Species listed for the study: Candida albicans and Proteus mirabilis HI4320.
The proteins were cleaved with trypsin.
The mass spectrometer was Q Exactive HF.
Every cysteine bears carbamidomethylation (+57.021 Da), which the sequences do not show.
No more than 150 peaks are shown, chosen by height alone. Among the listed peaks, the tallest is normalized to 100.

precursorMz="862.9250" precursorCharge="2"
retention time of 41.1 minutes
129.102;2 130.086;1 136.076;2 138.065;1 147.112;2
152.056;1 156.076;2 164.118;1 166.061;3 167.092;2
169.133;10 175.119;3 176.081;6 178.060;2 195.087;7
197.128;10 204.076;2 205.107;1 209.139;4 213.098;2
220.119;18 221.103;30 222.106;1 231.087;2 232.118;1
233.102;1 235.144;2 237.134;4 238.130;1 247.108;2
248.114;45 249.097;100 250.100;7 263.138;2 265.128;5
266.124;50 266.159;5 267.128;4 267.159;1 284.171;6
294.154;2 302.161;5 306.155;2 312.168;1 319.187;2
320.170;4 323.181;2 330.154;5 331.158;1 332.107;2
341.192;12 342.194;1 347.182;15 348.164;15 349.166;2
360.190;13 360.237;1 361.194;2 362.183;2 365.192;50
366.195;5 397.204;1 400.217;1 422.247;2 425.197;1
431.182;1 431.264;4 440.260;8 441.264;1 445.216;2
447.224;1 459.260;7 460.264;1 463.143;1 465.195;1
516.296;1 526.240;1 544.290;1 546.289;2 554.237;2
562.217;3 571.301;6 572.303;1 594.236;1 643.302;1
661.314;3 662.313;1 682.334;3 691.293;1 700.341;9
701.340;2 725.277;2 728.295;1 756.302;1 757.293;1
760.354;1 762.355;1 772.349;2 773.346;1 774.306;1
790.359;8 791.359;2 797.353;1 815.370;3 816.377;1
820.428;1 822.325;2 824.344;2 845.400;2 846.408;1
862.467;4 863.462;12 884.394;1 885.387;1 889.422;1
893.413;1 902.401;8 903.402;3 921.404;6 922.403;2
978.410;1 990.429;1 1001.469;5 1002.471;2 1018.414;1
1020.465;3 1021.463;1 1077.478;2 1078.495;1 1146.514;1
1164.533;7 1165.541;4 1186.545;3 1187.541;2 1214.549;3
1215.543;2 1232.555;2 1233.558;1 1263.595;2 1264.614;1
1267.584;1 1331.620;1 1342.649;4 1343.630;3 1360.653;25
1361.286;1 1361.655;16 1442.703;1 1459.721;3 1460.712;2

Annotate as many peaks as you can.
129.102: y1-H2O, 130.086: y1-NH3, 136.076: Y immonium, 147.112: y1, 167.092: int(GH-CO), 169.133: int(VP-CO), 195.087: int(GH), 197.128: int(VP), 209.139: int(HV-CO), 235.144: int(VY-CO), 237.134: int(HV), 238.130: a2, 248.114: b2-H2O, 249.097: b2-NH3, 250.100: b2-NH3 isotope, 263.138: int(VY), 266.124: b2, 266.159: y2-H2O, 267.128: b2 isotope, 284.171: y2, 294.154: int(VGH), 323.181: y3-H2O, 332.107: int(SDE), 341.192: y3, 342.194: y3 isotope, 347.182: b3-H2O, 348.164: b3-NH3, 349.166: b3-NH3 isotope, 360.190: int(PVY), 361.194: int(PVY) isotope, 365.192: b3, 366.195: b3 isotope, 422.247: y4-H2O, 425.197: int(MVGH), 440.260: y4, 441.264: y4 isotope, 445.216: b4-NH3, 447.224: b8-NH3²⁺, 459.260: int(VPVY), 460.264: int(VPVY) isotope, 465.195: int(YVSD), 544.290: b5-NH3, 546.289: int(PVYVS), 571.301: y5, 572.303: y5 isotope, 643.302: b11²⁺, 661.314: int(PVYVSD), 662.313: int(PVYVSD) isotope, 682.334: y6-H2O, 700.341: y6, 701.340: y6 isotope, 797.353: y7-H2O, 815.370: y7, 816.377: y7 isotope, 884.394: y8-H2O, 902.401: y8, 903.402: y8 isotope, 1001.469: y9, 1002.471: y9 isotope, 1146.514: y10-H2O, 1164.533: y10, 1165.541: y10 isotope, 1263.595: y11, 1267.584: b11-H2O, 1342.649: y12-H2O, 1343.630: y12-NH3, 1360.653: y12, 1361.655: y12 isotope, 1442.703: y13-NH3, 1459.721: y13, 1460.712: y13 isotope

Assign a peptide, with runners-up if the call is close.
QHVPVYVSDEMVGHK (prob. 99%)

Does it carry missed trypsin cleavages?
The peptide contains none.

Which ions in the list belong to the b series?
b2, b3 and b11.